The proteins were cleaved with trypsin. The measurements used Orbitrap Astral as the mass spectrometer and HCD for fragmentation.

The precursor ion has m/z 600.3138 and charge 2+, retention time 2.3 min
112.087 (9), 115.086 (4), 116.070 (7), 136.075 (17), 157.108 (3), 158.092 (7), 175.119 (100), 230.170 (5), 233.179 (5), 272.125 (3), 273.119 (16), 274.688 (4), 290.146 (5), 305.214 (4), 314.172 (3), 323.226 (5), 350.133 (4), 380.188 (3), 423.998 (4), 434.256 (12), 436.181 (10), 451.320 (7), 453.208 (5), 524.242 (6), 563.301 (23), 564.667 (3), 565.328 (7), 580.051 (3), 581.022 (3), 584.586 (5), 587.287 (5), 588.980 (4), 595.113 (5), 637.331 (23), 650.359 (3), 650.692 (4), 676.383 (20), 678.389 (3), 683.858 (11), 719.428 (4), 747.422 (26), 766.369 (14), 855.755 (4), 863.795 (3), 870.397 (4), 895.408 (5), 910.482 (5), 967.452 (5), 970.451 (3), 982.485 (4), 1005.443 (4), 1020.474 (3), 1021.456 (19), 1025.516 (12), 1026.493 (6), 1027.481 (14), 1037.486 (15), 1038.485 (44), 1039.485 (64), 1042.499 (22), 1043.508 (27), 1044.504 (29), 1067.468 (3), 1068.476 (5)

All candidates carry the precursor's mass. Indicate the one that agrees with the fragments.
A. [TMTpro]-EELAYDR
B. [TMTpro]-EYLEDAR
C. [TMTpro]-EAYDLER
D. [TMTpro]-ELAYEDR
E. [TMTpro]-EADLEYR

(A)

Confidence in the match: near certain, 99%
Annotated peaks: {"112.09": "immonium R-NH3", "136.08": "immonium Y", "157.11": "y1-H2O", "158.09": "y1-NH3", "175.12": "y1", "273.12": "y2-NH3", "290.15": "y2", "305.21": "tag ion", "314.17": "int. ELA", "350.13": "int. AYD", "434.26": "b1", "436.18": "y3-NH3", "453.21": "y3", "524.24": "y4", "563.30": "b2", "637.33": "y5", "676.38": "b3", "719.43": "a4", "747.42": "b4", "766.37": "y6", "910.48": "b5", "1025.52": "b6"}